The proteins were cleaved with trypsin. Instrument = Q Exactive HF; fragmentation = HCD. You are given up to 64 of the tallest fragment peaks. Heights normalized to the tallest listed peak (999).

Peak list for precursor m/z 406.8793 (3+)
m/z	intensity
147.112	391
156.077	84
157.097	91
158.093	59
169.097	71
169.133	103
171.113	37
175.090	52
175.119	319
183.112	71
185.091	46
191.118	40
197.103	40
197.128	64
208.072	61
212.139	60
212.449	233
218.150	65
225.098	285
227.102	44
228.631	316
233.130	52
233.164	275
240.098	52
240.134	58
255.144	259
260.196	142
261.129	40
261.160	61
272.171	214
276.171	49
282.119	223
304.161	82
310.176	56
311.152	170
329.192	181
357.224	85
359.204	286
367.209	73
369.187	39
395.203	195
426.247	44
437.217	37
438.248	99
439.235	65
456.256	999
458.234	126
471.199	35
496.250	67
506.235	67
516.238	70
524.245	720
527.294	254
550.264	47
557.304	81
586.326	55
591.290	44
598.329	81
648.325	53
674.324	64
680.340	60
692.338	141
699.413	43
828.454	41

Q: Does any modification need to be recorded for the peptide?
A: None to report.

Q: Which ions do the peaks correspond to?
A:
| m/z | ion |
|---|---|
| 157.097 | internal-PS-CO |
| 158.093 | y1-NH3+ |
| 169.097 | internal-PA |
| 171.113 | internal-GL |
| 175.119 | y1+ |
| 185.091 | internal-PS |
| 197.103 | a2+ |
| 225.098 | b2+ |
| 227.102 | internal-EP |
| 228.631 | y4++ |
| 240.134 | internal-PAA |
| 255.144 | y2-NH3+ |
| 272.171 | y2+ |
| 282.119 | b3+ |
| 311.152 | b6++ |
| 359.204 | y3+ |
| 367.209 | a4+ |
| 395.203 | b4+ |
| 437.217 | internal-HGLE |
| 438.248 | y4-H2O+ |
| 456.256 | y4+ |
| 496.250 | a5+ |
| 506.235 | b5-H2O+ |
| 524.245 | b5+ |
| 527.294 | y5+ |
| 598.329 | y6+ |
| 674.324 | b7-H2O+ |
| 692.338 | b7+ |

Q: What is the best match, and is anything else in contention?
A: SHGLEPAAPSPR - confident, 99%

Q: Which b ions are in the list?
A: b2, b3, b4, b5, b6 and b7.

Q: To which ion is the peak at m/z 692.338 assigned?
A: The peak at m/z 692.338 belongs to b7+, i.e. the first 7 residues (SHGLEPA), charge 1+.

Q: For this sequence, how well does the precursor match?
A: Error +0.6 ppm vs. calculated m/z 406.8790.